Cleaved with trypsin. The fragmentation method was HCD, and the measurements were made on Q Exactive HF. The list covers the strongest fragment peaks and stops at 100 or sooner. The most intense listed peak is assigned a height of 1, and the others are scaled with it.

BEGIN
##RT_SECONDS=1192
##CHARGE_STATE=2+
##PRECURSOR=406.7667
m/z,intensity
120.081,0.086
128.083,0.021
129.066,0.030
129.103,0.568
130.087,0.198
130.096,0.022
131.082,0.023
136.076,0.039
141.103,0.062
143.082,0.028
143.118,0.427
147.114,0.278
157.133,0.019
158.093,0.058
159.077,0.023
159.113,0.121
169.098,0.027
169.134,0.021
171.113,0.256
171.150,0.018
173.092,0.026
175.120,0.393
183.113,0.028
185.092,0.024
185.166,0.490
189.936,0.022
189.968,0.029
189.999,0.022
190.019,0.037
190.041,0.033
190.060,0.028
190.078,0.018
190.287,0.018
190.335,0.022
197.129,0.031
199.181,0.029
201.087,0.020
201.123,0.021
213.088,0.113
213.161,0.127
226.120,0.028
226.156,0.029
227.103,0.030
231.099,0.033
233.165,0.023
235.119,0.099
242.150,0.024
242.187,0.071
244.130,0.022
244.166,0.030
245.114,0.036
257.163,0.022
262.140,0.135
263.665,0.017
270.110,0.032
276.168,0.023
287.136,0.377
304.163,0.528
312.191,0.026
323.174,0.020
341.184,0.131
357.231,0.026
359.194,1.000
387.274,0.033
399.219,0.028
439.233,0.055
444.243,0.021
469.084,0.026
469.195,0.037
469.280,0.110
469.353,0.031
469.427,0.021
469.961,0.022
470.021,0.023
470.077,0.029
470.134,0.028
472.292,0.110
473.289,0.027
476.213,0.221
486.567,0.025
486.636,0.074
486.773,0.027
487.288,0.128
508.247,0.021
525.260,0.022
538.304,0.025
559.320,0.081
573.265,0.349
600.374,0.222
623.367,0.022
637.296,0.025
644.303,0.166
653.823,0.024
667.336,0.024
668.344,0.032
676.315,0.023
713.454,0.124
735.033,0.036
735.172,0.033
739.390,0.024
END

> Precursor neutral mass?
That works out to 811.519 Da: (m/z − 1.00728) × 2.

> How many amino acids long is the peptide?
Length: 7 residues.

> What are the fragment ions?
147.114 y1, 262.140 y2, 359.194 y3, 487.288 y4, 600.374 y5, 713.454 y6, 357.231 y6++, 213.161 b2, 129.103 y1-H2O, 130.087 y1-NH3, 244.130 y2-H2O, 245.114 y2-NH3, 341.184 y3-H2O, 469.280 y4-H2O, 185.166 a2

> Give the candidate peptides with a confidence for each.
VILKPDK [0.99]

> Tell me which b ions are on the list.
b2.

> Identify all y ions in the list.
y1, y2, y3, y4, y5 and y6.

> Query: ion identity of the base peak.
The signal at m/z 359.194 corresponds to y3, namely the last 3 residues (PDK), charge 1+.